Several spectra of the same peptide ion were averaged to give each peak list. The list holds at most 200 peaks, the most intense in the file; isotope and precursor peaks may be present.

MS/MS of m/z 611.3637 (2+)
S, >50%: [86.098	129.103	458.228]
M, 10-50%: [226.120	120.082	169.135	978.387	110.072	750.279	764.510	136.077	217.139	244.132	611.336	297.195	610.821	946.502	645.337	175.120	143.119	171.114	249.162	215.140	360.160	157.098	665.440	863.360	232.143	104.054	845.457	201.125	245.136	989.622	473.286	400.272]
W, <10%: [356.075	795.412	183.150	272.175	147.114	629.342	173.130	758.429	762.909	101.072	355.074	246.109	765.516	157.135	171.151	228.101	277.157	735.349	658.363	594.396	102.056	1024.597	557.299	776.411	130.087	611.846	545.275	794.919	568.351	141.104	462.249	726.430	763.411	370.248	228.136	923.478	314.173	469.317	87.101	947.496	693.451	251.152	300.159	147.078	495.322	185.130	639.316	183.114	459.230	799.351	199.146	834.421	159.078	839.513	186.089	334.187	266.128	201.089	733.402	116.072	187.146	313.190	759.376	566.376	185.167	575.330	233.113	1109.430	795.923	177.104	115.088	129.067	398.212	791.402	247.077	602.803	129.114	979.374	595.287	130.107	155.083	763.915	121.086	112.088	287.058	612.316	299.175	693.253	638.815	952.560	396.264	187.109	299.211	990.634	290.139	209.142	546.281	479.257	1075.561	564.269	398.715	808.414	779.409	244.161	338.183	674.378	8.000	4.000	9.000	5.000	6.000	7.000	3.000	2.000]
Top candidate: VAKAPVVVPAGVD
Estimated confidence: 90%
PTMs: none
Calculated mass: 1220.7129 Da
Matched intensity: 13%
Protein: Large ribosomal subunit protein uL6 (rplF, P0AG55)
Residues whose order the peaks leave open: V1-A2, P5-V6, P9-A10, V12-D13
Matched peaks: a2 143.119, b2 171.114, y2 233.113, y3 290.139, b3 299.211, b4 370.248, y5 458.228, y5 isotope 459.230, y6 557.299, b6 566.376, b7 665.440, b8 764.510, b8 isotope 765.516, b11 989.622, b11 isotope 990.634

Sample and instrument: The sample material stems from Escherichia coli. The spectra were recorded with HCD fragmentation.